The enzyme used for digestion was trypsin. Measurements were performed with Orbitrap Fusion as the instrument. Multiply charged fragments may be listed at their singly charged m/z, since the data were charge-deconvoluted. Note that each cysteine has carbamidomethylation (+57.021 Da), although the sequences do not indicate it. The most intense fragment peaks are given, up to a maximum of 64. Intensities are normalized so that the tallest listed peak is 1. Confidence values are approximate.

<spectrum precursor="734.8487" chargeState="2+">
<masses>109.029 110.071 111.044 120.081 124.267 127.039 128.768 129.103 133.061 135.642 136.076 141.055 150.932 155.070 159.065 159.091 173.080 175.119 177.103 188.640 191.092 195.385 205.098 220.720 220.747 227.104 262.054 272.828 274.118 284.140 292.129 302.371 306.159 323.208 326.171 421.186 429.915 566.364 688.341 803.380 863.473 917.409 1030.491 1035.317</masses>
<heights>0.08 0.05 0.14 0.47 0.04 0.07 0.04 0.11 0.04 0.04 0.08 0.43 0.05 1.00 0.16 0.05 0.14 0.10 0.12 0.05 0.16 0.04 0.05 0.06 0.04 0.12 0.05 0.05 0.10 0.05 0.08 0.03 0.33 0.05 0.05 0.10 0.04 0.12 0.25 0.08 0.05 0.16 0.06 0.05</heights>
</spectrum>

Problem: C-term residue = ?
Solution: Arginine (R)

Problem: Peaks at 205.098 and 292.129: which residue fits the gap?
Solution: Subtraction gives 87.031, which matches the residue mass of serine (S) (87.032).

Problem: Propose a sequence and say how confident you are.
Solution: GFSFLNDGPLDMR
Conf.: 99%
Other candidates: none

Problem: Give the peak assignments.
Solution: {"y1": 175.119, "y2": 306.159, "y3": 421.186, "y6": 688.341, "y7": 803.380, "y8": 917.409, "y9": 1030.491, "b2": 205.098, "b3": 292.129, "b3-H2O": 274.118, "a2": 177.103, "internal PLD": 326.171, "immonium F": 120.081}

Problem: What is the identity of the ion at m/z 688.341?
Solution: m/z 688.341 is y6: the last 6 residues (GPLDMR), charge 1+.

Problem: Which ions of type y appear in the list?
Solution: y1, y2, y3, y6, y7, y8 and y9.

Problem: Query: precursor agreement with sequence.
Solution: The theoretical m/z is 734.8481, which gives an error of +0.8 ppm.